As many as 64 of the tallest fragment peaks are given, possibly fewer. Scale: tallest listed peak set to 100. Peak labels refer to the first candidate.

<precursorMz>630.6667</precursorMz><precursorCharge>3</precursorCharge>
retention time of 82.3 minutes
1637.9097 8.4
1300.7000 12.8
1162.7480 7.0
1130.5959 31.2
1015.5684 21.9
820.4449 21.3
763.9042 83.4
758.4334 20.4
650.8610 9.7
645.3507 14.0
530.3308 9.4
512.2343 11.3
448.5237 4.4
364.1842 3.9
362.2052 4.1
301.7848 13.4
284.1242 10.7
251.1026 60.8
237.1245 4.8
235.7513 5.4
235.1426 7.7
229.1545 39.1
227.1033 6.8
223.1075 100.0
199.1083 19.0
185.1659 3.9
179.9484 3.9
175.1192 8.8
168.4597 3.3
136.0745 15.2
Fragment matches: 175.1192 y1 +R, 530.3308 y4 +ELL, 645.3507 y5 +D, 758.4334 y6 +L, 1015.5684 y8 +EK, 1130.5959 y9 +D, 1300.7000 y11 +GL, 650.8610 y11++, 763.9042 y13++ +PE, 820.4449 y14++ +L, 251.1026 b2 +SY, 364.1842 b3 +L, 223.1075 a2, 199.1083 PE-CO internal, 227.1033 PE internal, 284.1242 PEG internal, 512.2343 PEGLD internal, 136.0745 Y immonium
Proposed peptide: SYLPEGLDEKLDELLR
P(correct): 99%
Runners-up: none close
Mods: none
Chemical formula: C84H136N20O29
Monoisotopic mass: 1888.9782 Da
Precursor error: +0.0 ppm
Explained intensity: 81%
Organism: Sordaria macrospora
Observed mass: 1888.978 Da

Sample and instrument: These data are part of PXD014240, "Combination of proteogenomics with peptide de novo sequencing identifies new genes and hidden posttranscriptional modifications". Sample source (organism): Sordaria macrospora. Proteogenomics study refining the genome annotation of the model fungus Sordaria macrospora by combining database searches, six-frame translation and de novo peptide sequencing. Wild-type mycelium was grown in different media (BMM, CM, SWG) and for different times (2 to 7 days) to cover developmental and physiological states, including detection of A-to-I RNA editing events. Sample conditions: strain: R19027 (wild type); genotype: wild type; genome: PRJNA391581; material: mycelium; time: 7 days; medium: BMM liquid medium; method: trypsin digestion, pH 8. Enzyme: trypsin.